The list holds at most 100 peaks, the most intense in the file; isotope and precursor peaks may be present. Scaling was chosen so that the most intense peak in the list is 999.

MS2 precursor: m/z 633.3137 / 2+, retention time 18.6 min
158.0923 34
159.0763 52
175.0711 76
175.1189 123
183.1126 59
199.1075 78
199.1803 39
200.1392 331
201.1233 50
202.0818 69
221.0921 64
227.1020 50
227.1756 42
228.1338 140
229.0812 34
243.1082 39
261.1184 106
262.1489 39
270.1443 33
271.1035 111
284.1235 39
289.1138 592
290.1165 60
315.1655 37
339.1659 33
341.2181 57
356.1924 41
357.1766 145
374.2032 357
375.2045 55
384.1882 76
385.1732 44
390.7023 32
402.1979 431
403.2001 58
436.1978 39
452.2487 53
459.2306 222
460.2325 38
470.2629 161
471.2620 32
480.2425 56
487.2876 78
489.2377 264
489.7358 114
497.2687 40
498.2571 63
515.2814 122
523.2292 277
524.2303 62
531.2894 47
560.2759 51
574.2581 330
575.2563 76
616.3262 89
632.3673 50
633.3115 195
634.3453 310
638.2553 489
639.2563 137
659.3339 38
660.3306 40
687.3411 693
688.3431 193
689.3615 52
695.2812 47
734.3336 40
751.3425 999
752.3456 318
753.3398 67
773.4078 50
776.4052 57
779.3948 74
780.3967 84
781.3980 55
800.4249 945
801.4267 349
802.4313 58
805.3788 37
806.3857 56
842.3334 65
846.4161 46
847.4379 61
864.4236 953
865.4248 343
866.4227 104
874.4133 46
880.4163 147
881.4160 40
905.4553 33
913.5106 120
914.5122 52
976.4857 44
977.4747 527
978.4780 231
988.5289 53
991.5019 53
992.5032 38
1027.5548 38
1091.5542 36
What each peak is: y(1) = 175.12, y(3) = 436.20, y(4) = 523.23, y(5) = 638.26, y(6) = 751.34, y(7) = 864.42, y(9) = 1091.55, b(2) = 175.07, b(3) = 289.11, b(4) = 402.20, b(5) = 515.28, y(1)-NH3 = 158.09, y(4)-CH4SO = 459.23, y(5)-CH4SO = 574.26, y(6)-CH4SO = 687.34, y(7)-CH4SO = 800.42, y(7)-H2O = 846.42, y(8)-CH4SO = 913.51, y(9)-CH4SO = 1027.55, b(3)-H2O = 271.10, b(4)-H2O = 384.19, b(4)-NH3 = 385.17, b(5)-H2O = 497.27, b(5)-NH3 = 498.26, a(3) = 261.12, a(4) = 374.20, a(5) = 487.29, prec++ = 633.31, internal SNI = 315.17, internal NIL = 341.22, b(3) M+1 = 290.12, a(4) M+1 = 375.20, b(4) M+1 = 403.20, y(4)-CH4SO M+1 = 460.23, y(4) M+1 = 524.23, y(5)-CH4SO M+1 = 575.26, y(5) M+1 = 639.26, y(6)-CH4SO M+1 = 688.34, y(6) M+1 = 752.35, y(7)-CH4SO M+1 = 801.43, y(7)-CH4SO M+2 = 802.43, y(7) M+1 = 865.42, y(7) M+2 = 866.42, y(8)-CH4SO M+1 = 914.51
Interpretation: SSNILLDSNM(ox)R
Confidence in the match: 99%
Mods: oxidation on M10 | Formula: C50H88N16O20S | Precursor error: +3.7 ppm | Share of listed intensity explained: 67% | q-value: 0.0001 | Observed mass: 1264.613 Da | Order not shown by the fragments: N9-M10

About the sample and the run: Derived from Nicotiana benthamiana. Sample details: material: leaf; treatment: biotin labelling; extract: streptavidin enrichment of biotinylated proteins. Protein digestion was performed with trypsin. Spectra were acquired by HCD fragmentation; the instrument was Q Exactive.